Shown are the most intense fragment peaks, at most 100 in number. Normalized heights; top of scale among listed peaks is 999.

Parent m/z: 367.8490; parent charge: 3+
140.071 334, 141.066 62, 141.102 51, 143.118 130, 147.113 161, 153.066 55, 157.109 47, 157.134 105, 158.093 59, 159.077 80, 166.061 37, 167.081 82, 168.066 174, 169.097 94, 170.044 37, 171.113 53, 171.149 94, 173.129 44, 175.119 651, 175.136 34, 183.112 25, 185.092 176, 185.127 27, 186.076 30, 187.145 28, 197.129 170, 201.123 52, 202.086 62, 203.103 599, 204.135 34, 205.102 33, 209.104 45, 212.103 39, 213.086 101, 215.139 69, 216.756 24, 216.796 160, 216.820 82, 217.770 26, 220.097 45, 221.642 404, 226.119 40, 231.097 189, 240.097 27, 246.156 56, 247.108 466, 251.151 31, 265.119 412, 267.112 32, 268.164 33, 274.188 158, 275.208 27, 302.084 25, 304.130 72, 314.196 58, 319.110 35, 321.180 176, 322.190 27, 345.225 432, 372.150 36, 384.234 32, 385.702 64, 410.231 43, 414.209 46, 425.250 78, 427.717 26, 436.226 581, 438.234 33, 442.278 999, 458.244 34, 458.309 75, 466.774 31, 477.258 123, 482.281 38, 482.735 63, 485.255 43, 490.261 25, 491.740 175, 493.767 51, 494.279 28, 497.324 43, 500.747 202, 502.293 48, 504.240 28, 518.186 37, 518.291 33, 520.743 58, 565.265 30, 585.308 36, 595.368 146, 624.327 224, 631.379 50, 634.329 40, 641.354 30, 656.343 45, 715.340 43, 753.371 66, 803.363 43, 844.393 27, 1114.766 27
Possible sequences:
#1 TETEFYRR, 0.99
Mods: none | Calculated monoisotopic mass: 1100.5251 Da | Error: +0.1 ppm | Intensity explained: 32% | Cleavages seen: 6 of 7 | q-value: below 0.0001 | Precursor neutral mass: 1100.525 Da | Order not shown by the fragments: Y6-R7
Fragment ions:
y1: 175.12
a2: 203.10
y6²⁺: 436.23
y4-NH3: 624.33
y7²⁺: 500.75
b2: 231.10
y4²⁺: 321.18
y7-H2O²⁺: 491.74
y3-NH3: 477.26
b2-H2O: 213.09
y5-NH3: 753.37
y5²⁺: 385.70
y1-NH3: 158.09
y2-NH3: 314.20
y1-H2O: 157.11
y4: 641.35
y3: 494.28
y6-NH3²⁺: 427.72

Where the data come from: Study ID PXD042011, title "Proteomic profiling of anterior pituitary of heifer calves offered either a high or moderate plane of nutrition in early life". Sample organism: Bos taurus. Experimental condition: material: anterior pituitary; treatment: high plane of nutrition; time: 21 weeks of age. Protease used: trypsin. Measured on Q Exactive HF (HCD).